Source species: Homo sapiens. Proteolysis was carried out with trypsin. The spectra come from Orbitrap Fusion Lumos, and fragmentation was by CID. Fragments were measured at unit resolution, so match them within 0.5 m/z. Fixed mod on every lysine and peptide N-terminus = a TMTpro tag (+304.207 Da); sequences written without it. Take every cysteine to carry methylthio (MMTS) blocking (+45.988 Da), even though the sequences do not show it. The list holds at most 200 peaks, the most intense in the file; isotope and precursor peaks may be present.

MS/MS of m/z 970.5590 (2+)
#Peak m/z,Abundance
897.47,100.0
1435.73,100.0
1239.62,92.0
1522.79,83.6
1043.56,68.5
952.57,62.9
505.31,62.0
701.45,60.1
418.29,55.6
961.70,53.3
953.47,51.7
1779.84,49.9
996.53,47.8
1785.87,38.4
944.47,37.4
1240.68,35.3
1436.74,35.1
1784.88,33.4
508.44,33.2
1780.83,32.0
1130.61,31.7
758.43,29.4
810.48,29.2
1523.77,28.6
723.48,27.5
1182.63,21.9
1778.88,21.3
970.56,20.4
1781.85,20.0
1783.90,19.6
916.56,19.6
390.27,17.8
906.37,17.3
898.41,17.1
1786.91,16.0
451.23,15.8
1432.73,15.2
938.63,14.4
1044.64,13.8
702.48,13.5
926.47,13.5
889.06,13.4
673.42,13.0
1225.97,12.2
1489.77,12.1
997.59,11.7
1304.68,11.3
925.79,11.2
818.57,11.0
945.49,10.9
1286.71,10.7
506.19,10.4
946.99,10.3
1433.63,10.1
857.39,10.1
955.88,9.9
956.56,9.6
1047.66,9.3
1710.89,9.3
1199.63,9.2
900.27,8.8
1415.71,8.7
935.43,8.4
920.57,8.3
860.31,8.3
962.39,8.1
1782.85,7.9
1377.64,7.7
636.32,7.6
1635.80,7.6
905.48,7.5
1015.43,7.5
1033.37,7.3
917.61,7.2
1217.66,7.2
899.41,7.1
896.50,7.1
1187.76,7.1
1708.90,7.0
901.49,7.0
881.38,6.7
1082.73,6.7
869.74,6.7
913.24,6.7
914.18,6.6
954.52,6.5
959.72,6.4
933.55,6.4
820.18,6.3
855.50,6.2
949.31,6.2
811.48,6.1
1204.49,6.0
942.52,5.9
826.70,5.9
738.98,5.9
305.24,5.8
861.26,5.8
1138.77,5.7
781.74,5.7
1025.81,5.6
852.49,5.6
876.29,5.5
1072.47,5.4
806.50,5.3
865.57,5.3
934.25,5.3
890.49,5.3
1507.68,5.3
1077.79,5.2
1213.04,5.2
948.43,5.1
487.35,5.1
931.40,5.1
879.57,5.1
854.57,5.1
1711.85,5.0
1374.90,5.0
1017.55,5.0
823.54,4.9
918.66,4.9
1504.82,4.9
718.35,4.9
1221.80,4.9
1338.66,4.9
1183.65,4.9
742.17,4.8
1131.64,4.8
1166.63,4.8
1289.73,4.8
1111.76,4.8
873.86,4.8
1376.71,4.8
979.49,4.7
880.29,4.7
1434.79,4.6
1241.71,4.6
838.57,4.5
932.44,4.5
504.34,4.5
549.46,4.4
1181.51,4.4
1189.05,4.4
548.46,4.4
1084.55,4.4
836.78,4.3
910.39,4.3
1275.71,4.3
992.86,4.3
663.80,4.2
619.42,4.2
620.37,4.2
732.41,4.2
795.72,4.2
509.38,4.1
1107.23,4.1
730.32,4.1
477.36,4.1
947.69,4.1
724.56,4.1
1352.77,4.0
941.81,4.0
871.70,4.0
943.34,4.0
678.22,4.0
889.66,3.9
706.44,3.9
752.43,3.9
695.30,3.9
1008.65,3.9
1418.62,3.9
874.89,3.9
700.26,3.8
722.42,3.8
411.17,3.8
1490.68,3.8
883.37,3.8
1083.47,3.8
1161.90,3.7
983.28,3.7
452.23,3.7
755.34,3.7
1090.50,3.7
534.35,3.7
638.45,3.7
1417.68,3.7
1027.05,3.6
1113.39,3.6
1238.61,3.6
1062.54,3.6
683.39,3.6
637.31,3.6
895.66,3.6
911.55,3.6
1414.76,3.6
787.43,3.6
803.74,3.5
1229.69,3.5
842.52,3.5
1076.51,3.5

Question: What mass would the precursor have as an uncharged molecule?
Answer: Computed: 1939.103 Da. Method: (m/z − 1.00728) × 2.

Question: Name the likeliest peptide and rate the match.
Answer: LSPVGWVSSSQGK, 99%

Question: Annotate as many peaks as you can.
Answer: a1 (390.27), b1 (418.29), y1 (451.23), y1 M+1 (452.23), a2 (477.36), b2-H2O (487.35), b2 (505.31), b2 M+1 (506.19), y2 (508.44), y2 M+1 (509.38), y3 (636.32), y3 M+1 (637.31), a4 (673.42), b4-H2O (683.39), b4 (701.45), b4 M+1 (702.48), y4 (723.48), y4 M+1 (724.56), b5 (758.43), y5 (810.48), y5 M+1 (811.48), y6 (897.47), y6 M+1 (898.41), a6 (916.56), b6-H2O (926.47), b6 (944.47), b6 M+1 (945.49), precursor-H2O++ (961.70), y7-NH3 (979.49), y7 (996.53), y7 M+1 (997.59), b7 (1043.56), b7 M+1 (1044.64), b8 (1130.61), b8 M+1 (1131.64), y8 (1182.63), y8 M+1 (1183.65), b9-H2O (1199.63), b9 (1217.66), y9 (1239.62), y9 M+1 (1240.68), b10-H2O (1286.71), b10 (1304.68), y10 (1338.66), b11-H2O (1414.76), b11-NH3 (1415.71), b11 (1432.73), b11 M+1 (1433.63), y11 (1435.73), y11 M+1 (1436.74), b12 (1489.77), b12 M+1 (1490.68), y12-H2O (1504.82), y12 (1522.79), y12 M+1 (1523.77)

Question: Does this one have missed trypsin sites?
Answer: None present.